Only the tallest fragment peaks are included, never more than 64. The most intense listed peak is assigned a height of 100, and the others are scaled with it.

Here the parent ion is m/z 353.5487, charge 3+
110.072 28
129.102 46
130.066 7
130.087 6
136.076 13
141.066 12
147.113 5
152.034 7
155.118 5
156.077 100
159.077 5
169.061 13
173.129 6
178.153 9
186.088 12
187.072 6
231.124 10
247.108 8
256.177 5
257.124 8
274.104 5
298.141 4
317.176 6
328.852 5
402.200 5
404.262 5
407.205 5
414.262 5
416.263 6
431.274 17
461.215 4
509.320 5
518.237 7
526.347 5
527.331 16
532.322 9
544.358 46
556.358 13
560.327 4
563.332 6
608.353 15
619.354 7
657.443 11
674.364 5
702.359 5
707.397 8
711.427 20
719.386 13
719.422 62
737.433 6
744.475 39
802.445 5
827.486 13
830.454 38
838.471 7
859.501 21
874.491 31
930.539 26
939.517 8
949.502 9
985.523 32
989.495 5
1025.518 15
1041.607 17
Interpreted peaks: 544.358 = y4; 129.102 = y1-H2O; 744.475 = y6; 930.539 = y8; 859.501 = y7; 431.274 = y3; 527.331 = y4-NH3; 657.443 = y5; 130.087 = y1-NH3; 274.104 = int ADS; 526.347 = y4-H2O; 402.200 = b4; 147.113 = y1; 298.141 = b3-NH3
Suggested sequence: KADSIIRQK
ID confidence: secure, 99%
Formula: C45H83N15O14 | Theoretical neutral mass: 1057.6244 Da | Explained intensity: 28% | Source protein: 1-phosphatidylinositol 4,5-bisphosphate phosphodiesterase gamma-2 (PLCG2, P16885) | Position in protein: 962-970 | Taxon: Homo sapiens | Stretches of unproven order: R7-Q8

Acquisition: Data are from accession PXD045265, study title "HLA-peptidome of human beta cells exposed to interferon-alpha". Sample organism: Homo sapiens. The sample: strain: ECN90 beta-cell line; material: pancreatic beta cells; treatment: interferon-alpha; fraction: odd HPLC fractions pool. Data were acquired on peptides that had not been treated with a protease. Instrument for these spectra: Q Exactive HF.